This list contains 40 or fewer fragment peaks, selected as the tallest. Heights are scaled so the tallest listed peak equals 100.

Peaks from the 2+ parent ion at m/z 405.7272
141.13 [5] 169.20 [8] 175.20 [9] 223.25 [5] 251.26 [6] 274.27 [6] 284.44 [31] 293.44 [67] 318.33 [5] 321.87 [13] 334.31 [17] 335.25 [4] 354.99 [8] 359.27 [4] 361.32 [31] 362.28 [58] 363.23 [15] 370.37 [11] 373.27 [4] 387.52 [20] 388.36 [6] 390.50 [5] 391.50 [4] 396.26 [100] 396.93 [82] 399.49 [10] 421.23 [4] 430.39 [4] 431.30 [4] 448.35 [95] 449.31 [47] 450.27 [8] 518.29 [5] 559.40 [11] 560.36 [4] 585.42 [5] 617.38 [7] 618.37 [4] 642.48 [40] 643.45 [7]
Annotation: y1 = 175.20; y3 = 361.32; y4 = 448.35; b3 = 363.23; y4-H2O = 430.39; p-H2O++ = 396.26
Candidate: KYASSVR - favoured, 65% / APPSVPSR - outside chance, 5%
The fragments do not clearly separate these candidates.

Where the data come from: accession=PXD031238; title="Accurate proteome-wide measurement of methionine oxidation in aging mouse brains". Biological source: Mus musculus. Conditions of this sample: strain: C57BL/6; material: brain cortex. The protein sample was treated with trypsin for digestion. The fragmentation method was CID, and the measurements were made on Orbitrap Fusion Lumos. Fragments were measured at unit resolution, so match them within 0.5 m/z.